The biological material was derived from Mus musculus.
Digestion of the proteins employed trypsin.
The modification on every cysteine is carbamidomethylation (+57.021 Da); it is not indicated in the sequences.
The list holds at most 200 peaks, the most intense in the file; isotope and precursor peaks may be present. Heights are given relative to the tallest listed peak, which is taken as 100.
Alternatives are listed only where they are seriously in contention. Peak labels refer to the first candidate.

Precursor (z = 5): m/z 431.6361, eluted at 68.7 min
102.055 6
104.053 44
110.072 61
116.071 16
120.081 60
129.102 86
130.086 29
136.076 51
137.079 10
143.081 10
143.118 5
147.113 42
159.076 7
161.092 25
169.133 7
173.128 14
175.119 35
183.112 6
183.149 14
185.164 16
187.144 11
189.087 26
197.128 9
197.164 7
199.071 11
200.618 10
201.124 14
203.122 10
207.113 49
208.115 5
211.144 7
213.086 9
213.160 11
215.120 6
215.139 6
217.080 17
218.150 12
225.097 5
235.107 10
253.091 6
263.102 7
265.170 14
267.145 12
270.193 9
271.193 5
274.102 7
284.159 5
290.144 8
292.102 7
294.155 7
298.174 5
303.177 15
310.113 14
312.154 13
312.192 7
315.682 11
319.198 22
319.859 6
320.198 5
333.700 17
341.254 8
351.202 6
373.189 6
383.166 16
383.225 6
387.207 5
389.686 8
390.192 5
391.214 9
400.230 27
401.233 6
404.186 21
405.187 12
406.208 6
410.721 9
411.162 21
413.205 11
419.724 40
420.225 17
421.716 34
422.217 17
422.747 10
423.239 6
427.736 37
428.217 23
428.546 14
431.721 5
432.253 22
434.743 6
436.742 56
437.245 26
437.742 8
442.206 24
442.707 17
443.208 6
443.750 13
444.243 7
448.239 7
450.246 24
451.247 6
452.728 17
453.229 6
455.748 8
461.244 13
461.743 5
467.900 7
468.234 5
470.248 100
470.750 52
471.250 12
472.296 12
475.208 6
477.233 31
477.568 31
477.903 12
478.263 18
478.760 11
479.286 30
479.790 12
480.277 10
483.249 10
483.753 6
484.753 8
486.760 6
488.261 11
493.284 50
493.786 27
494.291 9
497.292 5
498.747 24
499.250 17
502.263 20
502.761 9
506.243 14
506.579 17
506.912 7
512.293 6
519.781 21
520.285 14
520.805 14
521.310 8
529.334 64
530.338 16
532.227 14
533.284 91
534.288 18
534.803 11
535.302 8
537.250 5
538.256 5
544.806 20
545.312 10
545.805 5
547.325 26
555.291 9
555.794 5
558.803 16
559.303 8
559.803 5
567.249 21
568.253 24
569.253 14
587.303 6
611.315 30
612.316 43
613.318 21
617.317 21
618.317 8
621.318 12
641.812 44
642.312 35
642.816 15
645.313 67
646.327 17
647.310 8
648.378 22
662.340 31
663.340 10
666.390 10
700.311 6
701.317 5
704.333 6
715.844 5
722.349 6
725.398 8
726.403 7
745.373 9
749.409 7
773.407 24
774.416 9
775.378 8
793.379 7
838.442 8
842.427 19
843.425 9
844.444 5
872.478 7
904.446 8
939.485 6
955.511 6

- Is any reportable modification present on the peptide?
  No modification to report.

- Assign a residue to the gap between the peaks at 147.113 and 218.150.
  gap=71.037; residue=alanine (A); residue mass=71.037

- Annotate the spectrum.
  imm(M) 104.053, imm(H) 110.072, y1-H2O 129.102, y1-NH3 130.086, y1 147.113, y2-NH3 201.124, y2 218.150, y5++ 265.170, internal TGD 274.102, internal GDH 310.113, internal PIT 312.192, y3 319.198, y3 isotope 320.198, y6++ 333.700, internal IKV 341.254, internal PITA 383.225, b7++ 387.207, y7++ 391.214, y8-H2O++ 410.721, internal TGDH 411.162, y8++ 419.724, y8++ isotope 420.225, b8-H2O++ 427.736, b8++ 436.742, b8++ isotope 437.245, y9-H2O++ 461.244, y9-H2O++ isotope 461.743, y9++ 470.248, y9++ isotope 470.750, y9++ 2nd isotope 471.250, internal KVIM 472.296, b4 475.208, b9++ 493.284, b9++ isotope 493.786, b9++ 2nd isotope 494.291, y10++ 519.781, y10++ isotope 520.285, y5 529.334, y5 isotope 530.338, b5 532.227, b10++ 558.803, b10++ isotope 559.303, b10++ 2nd isotope 559.803, a6 617.317, a6 isotope 618.317, b6 645.313, y6-H2O 648.378, y6 666.390, b7 773.407, b7 isotope 774.416, y8 838.442, b8 872.478, y9 939.485

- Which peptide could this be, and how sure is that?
  CRSAGIKVIMVTGDHPITAK (confident, 99%)

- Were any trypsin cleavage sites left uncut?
  Yes, 2; the enzyme did not cut after R2 and K7.

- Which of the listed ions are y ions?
  y1, y2, y3, y5, y6, y7, y8, y9 and y10.

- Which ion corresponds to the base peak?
  m/z 470.248 is y9++: the last 9 residues (TGDHPITAK), charge 2+.

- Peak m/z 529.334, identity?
  You are looking at y5 at m/z 529.334, which corresponds to the last 5 residues (PITAK), charge 1+.